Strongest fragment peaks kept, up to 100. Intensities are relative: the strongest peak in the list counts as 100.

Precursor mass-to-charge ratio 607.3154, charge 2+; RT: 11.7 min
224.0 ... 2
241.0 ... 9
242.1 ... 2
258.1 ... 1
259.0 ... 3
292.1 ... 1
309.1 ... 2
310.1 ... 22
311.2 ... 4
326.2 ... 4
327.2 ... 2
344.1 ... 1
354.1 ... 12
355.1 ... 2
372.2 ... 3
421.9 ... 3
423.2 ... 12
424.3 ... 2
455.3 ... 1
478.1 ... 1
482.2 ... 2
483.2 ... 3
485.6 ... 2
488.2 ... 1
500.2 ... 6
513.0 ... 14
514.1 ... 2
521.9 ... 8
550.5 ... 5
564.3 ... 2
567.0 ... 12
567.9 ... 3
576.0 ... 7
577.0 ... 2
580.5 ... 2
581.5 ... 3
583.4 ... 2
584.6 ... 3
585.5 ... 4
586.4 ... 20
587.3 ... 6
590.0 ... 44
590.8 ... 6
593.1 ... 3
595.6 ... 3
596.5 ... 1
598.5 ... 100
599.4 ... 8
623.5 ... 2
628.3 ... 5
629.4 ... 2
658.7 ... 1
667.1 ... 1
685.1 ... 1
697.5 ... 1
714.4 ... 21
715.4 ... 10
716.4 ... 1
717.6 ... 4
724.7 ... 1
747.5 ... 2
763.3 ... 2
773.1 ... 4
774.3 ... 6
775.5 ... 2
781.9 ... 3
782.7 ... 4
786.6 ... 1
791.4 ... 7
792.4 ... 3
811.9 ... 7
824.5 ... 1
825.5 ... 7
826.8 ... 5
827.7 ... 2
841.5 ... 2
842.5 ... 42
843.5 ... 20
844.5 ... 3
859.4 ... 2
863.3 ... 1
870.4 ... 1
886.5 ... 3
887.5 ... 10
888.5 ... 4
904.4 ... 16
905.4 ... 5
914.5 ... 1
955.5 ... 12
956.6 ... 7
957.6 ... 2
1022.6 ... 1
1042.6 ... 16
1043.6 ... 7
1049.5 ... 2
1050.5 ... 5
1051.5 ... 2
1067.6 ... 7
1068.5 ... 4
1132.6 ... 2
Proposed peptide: [Carbamidomethyl]-GGSIQQYIYK (moderate)
Neutral mass: 1212.616 Da
Fragment annotation: 310.1: y2; 423.2: y3; 586.4: y4; 714.4: y5; 842.5: y6; 421.9: y6^2; 955.5: y7; 1042.6: y8; 521.9: y8^2; 550.5: y9^2; 259.0: b3; 372.2: b4; 500.2: b5; 628.3: b6; 791.4: b7; 904.4: b8; 1067.6: b9; 825.5: y6-NH3; 513.0: y8-H2O^2; 241.0: b3-H2O; 354.1: b4-H2O; 482.2: b5-H2O; 483.2: b5-NH3; 774.3: b7-NH3; 886.5: b8-H2O; 887.5: b8-NH3; 1050.5: b9-NH3; 598.5: p-H2O^2; 424.3: y3 isotope; 587.3: y4 isotope; 629.4: b6 isotope; 715.4: y5 isotope; 775.5: b7-NH3 isotope; 792.4: b7 isotope; 843.5: y6 isotope; 888.5: b8-NH3 isotope; 905.4: b8 isotope; 956.6: y7 isotope; 1043.6: y8 isotope; 1051.5: b9-NH3 isotope; 1068.5: b9 isotope

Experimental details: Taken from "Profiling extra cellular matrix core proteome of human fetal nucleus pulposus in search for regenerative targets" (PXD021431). Sample species: Homo sapiens. Experimental condition: material: nucleus pulposus tissue; extract: total protein (RIPA and 2% SDS), SDS-PAGE pre-fractionated. The sample was digested using trypsin. The fragmentation method was CID, and the measurements were made on LTQ Orbitrap Velos. Fragment m/z values are accurate only to about 0.5.